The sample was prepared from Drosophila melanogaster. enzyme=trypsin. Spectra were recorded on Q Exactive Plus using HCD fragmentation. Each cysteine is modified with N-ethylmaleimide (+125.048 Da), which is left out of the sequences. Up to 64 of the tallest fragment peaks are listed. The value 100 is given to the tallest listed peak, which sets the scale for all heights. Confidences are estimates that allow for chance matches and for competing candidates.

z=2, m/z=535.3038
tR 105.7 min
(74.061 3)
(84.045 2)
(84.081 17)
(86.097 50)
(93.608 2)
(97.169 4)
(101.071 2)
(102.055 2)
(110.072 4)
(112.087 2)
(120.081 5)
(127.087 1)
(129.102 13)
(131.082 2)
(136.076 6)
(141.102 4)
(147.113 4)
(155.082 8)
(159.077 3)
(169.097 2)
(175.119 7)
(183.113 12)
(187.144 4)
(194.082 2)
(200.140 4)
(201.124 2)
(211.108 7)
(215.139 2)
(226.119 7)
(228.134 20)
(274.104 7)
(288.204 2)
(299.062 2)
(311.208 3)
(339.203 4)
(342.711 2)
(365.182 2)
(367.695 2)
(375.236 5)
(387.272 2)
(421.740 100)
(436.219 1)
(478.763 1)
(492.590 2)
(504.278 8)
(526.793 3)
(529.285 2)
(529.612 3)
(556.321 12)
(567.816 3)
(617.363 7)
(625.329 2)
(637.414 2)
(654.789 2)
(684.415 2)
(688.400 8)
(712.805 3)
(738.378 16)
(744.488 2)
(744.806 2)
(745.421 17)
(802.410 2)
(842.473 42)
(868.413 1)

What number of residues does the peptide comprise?
It contains 10 residues.

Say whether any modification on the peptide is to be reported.
Negative.

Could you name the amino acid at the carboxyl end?
Arginine, written R.

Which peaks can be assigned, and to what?
175.119: y1, 288.204: y2, 375.236: y3, 504.278: y4, 617.363: y5, 688.400: y6, 745.421: y7, 842.473: y8, 421.740: y8^2, 478.763: y9^2, 228.134: b2, 211.108: b2-17, 365.182: b4-17, 436.219: b5-17, 200.140: a2, 526.793: precursor-17^2, 127.087: int(PG-28), 155.082: int(PG), 183.113: int(SI-18), 201.124: int(SI), 226.119: int(PGA), 339.203: int(PGAI), 84.045: imm. E-18, 86.097: imm. L/I, 102.055: imm. E, 112.087: imm. R-17

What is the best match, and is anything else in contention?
{"LNPGAIESIR": "almost certain, 99%"}

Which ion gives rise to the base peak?
You are looking at y8^2 at m/z 421.740, which corresponds to the last 8 residues (PGAIESIR), charge 2+.

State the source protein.
Lethal(2) giant larvae protein (l(2)gl, P08111), residues 182 to 191.

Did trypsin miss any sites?
None.

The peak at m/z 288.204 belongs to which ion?
The ion y2 gives the peak at m/z 288.204; it corresponds to the last 2 residues (IR), charge 1+.